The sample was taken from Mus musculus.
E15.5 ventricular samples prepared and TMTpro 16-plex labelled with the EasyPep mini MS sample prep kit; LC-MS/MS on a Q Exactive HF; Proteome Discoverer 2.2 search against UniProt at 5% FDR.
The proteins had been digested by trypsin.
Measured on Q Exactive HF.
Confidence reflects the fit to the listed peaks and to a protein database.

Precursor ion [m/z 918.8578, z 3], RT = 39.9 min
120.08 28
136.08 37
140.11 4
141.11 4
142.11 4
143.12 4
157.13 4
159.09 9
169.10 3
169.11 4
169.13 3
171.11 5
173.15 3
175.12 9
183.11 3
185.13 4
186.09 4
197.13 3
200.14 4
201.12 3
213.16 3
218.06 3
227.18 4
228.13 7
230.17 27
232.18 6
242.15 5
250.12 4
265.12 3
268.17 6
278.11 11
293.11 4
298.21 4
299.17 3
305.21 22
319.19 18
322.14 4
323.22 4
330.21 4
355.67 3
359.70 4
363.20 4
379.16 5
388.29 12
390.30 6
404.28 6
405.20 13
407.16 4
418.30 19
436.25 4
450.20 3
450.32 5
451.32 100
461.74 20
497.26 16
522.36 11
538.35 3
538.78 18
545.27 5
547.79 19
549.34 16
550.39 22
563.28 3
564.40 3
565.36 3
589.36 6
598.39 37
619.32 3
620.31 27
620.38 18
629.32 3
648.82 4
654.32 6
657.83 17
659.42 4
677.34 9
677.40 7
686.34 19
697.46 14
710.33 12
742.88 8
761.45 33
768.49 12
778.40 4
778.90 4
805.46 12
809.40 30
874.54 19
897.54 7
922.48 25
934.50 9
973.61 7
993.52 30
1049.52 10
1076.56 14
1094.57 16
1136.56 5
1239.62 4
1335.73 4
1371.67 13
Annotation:
451.32: y(1)+ +K[TMTpro]
598.39: y(2)+ +F
761.45: y(3)+ +Y
874.54: y(4)+ +L
973.61: y(5)+ +V
436.25: b(1)+ +[TMTpro]-M
710.33: b(3)+ +NC[Carbamidomethyl]
809.40: b(4)+ +V
922.48: b(5)+ +L
993.52: b(6)+ +A
1094.57: b(7)+ +T
1371.67: b(10)+ +YGG
1076.56: b(7)-H2O+
1239.62: b(8)-H2O+
228.13: int GGI
242.15: int GIA
278.11: int YGG
298.21: int IAL
299.17: int GGIA
322.14: int TYG
379.16: int TYGG
120.08: Imm-F
136.08: Imm-Y
305.21: intact tag
Best candidate: [TMTpro]-MNC[Carbamidomethyl]VLATYGGIALLVLYFK[TMTpro]
Confidence in the match: very strong, 99%
Modifications: a TMTpro tag on the N-terminus, carbamidomethylation on C3 and a TMTpro tag on K19
Molecular formula: C117[13C]14H210N24[15N]4O31S2
Theoretical neutral mass: 2753.5509 Da
Intensity explained: 44%
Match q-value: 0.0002
Taxon: Mus musculus
Order taken from the database: N2-C3, Y8-G10, I11-L14
Looks chimeric with: [TMTpro]-LMAGQEDSNGC[Carbamidomethyl]INYEAFVK[TMTpro] (3+), giving b(2)+ 549.34, y(2)+ 550.39, b(3)+ 620.38, b(4)+ 677.40, y(3)+ 697.46, y(4)+ 768.49, b(5)+ 805.46, y(5)+ 897.54, b(6)+ 934.50, b(7)+ 1049.52, b(8)+ 1136.56